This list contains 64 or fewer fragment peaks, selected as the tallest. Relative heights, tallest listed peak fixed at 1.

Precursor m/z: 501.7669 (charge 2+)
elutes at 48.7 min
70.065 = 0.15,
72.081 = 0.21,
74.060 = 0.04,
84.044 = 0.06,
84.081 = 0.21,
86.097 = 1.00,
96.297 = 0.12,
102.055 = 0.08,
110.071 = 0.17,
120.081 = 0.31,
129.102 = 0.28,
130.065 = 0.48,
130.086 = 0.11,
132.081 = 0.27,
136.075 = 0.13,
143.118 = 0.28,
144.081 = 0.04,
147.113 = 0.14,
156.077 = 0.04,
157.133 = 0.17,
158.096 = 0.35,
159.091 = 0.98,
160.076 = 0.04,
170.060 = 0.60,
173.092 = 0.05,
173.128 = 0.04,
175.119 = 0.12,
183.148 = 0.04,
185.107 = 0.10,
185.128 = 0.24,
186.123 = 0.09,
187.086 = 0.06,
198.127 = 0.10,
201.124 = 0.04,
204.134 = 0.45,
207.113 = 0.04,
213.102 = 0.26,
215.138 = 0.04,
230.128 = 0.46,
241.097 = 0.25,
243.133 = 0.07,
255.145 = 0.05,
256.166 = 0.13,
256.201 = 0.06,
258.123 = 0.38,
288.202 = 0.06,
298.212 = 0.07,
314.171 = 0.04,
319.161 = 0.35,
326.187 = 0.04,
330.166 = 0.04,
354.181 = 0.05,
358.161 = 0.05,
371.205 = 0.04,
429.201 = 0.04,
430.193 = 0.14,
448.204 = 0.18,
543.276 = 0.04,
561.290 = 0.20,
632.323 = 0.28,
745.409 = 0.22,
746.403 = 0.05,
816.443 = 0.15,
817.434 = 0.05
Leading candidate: WALALEDGK, very high
Explained intensity: 58%
Protein match: Molybdopterin synthase sulfur carrier subunit (moaD, P30748)
Protein positions: 42-50
Observed mass: 1001.519 Da
Order taken from the database: none
Peak annotations:
  147.113 y1
  204.134 y2
  319.161 y3
  448.204 y4
  561.290 y5
  632.323 y6
  745.409 y7
  816.443 y8
  258.123 b2
  371.205 b3
  129.102 y1-18
  130.086 y1-17
  186.123 y2-18
  430.193 y4-18
  543.276 y5-18
  230.128 a2
  157.133 int(AL-28)
  185.128 int(AL)
  215.138 int(LE-28)
  243.133 int(LE)
  256.166 int(ALA)
  298.212 int(LAL)
  314.171 int(ALE)
  358.161 int(LED)
  429.201 int(ALED)
  84.044 immonium E-18
  84.081 immonium K-17
  86.097 immonium L/I
  102.055 immonium E
  159.091 immonium W

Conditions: Derived from Escherichia coli. Digestion was done with trypsin. MS/MS on Q Exactive, fragmentation by HCD.